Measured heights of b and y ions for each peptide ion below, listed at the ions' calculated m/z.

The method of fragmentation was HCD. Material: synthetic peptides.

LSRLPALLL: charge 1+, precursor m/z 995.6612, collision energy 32
357.224 470 b3
470.309 340 b4
526.360 270 y5
638.398 60 b6
639.444 60 y6
751.482 130 b7
795.545 90 y7
864.567 280 b8
882.577 999 y8

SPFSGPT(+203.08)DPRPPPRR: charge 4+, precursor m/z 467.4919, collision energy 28
175.119 80 y1
185.092 120 b2
292.516 939 y7^3
311.693 30 y5^2
332.160 70 b3
419.193 30 b4
438.270 999 y7^2
476.214 20 b5
622.378 40 y5
768.400 10 y12^2

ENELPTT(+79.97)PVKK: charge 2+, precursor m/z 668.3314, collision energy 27
147.113 50 y1
244.093 100 b2
275.208 30 y2
373.135 370 b3
425.725 80 y7^2
471.329 140 y4
482.267 40 y8^2
486.219 80 b4
546.789 10 y9^2
603.810 30 y10^2
652.343 20 y5
850.443 999 y7
963.527 130 y8
1092.570 30 y9
1189.550 10 b10

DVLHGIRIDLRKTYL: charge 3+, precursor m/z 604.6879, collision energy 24
132.102 106 y1
215.103 425 b2
295.165 21 y2
328.187 85 b3
396.230 32 b7^2
397.250 882 y6^2
452.772 11 b8^2
465.246 149 b4
510.285 138 b9^2
566.827 11 b10^2
589.356 85 y9^2
644.878 21 b11^2
645.898 64 y10^2
674.409 840 y11^2
708.925 21 b12^2
742.938 999 y12^2
793.493 96 y6
799.480 765 y13^2
840.981 53 b14^2
1019.563 202 b9
1021.604 11 y8

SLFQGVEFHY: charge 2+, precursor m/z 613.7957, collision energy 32
201.123 579 b2
319.140 589 y2
348.192 130 b3
466.208 270 y3
513.738 50 y8^2
595.251 210 y4
694.320 80 y5
751.341 999 y6
879.400 160 y7
1026.468 430 y8